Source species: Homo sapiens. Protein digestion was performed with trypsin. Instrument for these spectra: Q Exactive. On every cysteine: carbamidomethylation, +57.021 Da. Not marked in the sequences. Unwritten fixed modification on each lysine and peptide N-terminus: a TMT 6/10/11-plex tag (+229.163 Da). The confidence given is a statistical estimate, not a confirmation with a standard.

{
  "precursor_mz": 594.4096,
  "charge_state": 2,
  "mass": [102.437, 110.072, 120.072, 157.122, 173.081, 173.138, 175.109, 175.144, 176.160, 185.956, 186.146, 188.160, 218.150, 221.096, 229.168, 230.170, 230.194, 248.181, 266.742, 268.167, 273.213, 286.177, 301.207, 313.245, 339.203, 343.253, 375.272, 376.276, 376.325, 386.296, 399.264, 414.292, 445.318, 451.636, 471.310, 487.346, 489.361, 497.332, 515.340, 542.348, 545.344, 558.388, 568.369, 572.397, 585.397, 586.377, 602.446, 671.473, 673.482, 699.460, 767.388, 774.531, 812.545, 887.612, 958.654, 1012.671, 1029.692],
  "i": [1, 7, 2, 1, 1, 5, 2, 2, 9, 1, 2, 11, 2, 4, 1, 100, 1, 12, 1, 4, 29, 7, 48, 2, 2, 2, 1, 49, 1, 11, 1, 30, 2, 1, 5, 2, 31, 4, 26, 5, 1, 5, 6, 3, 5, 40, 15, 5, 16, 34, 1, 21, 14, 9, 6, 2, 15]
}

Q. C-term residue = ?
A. Lysine (K).

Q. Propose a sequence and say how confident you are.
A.
1. ALTALLK - 95%

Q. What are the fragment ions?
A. 230.170 = intact tag, 268.167 = internal LTA-H2O, 273.213 = a1, 286.177 = internal LTA, 301.207 = b1, 376.276 = y1, 386.296 = a2, 399.264 = internal LTAL, 414.292 = b2, 487.346 = a3, 489.361 = y2, 497.332 = b3-H2O, 515.340 = b3, 568.369 = b4-H2O, 586.377 = b4, 602.446 = y3, 673.482 = y4, 699.460 = b5, 774.531 = y5, 812.545 = b6, 887.612 = y6

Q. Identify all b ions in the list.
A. b1, b2, b3, b4, b5 and b6.

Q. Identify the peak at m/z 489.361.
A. m/z 489.361 is labelled y2, which refers to the last 2 residues (LK), charge 1+.

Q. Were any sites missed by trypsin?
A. It has none.

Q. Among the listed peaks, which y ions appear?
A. y1, y2, y3, y4, y5 and y6.